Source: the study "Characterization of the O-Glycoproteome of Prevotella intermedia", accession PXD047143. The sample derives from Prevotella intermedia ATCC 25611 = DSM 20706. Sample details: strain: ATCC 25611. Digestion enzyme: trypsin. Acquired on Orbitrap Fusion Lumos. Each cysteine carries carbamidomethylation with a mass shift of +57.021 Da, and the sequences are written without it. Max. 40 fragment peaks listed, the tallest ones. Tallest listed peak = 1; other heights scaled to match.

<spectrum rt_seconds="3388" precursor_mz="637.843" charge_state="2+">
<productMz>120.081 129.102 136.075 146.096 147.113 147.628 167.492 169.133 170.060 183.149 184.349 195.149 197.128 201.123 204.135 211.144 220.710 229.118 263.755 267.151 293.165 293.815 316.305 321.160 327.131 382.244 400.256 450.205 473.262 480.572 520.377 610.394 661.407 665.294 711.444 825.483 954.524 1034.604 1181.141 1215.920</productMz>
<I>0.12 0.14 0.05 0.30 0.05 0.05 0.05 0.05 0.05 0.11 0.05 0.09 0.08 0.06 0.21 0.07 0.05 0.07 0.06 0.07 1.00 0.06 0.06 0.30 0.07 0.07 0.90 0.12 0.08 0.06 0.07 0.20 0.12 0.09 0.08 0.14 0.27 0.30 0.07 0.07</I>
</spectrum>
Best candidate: [Delta:H(2)C(2)]-FFENTPIPVGK, probability 85%
Modifications: an acetaldehyde adduct on the N-terminus | Monoisotopic mass: 1273.6707 Da | Share of listed intensity explained: 73% | Bonds covered: 7 of 10 | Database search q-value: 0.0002 | Measured neutral mass: 1273.671 Da
Explained peaks: 120.08 (imm. F); 129.10 (y1-H2O); 146.10 (a1); 147.11 (y1); 169.13 (int PV-CO); 183.15 (int PI-CO); 197.13 (int PV); 204.14 (y2); 211.14 (int PI); 293.17 (a2); 321.16 (b2); 382.24 (y4-H2O); 400.26 (y4); 450.21 (b3); 610.39 (y6); 665.29 (b5); 711.44 (y7); 825.48 (y8); 954.52 (y9)